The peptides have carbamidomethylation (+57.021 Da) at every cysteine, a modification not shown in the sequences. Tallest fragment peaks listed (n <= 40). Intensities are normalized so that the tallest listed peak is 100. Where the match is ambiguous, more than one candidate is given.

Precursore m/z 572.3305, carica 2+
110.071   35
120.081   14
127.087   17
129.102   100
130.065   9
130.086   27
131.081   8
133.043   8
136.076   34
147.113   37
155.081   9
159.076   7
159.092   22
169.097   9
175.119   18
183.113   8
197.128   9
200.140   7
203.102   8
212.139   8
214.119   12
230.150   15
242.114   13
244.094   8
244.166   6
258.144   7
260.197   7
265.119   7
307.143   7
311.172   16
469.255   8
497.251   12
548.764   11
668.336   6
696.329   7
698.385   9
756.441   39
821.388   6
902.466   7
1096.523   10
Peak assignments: 129.102 is y(1)-18 | 756.441 is y(6) | 147.113 is y(1) | 130.086 is y(1)-17 | 159.092 is imm. W | 311.172 is int(PVN) | 242.114 is b(3)-18 | 497.251 is int(PVNW) | 698.385 is b(7) | 131.081 is a(2) | 159.076 is b(2) | 260.197 is y(2)
ID: GTTKPVNWLK, 0.99
Mods: none; Molecular formula: C53H86N14O14; Monoisotopic mass: 1142.6448 Da; Precursor mass error: +1.4 ppm; Share of listed intensity explained: 49%; Cleavages seen: 5 of 9; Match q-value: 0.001; Protein match: Cell cycle control protein 50A (TMEM30A, Q9NV96); Species: Homo sapiens; Precursor neutral mass: 1142.646 Da; Order not fixed by the main ion series: G1-T2, T3-K4, P5-N7

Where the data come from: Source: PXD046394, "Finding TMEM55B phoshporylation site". Source species: Homo sapiens. Sample details: strain: U2OS; material: cells; genotype: TMEM55B wild type-GFP expression (adenovirus); treatment: sodium arsenite; dose: 300 µM; time: 2 h; extract: GFP pull-down, gel band, chymotrypsin digest. For these measurements the instrument was Orbitrap Fusion Lumos and fragmentation was done by HCD.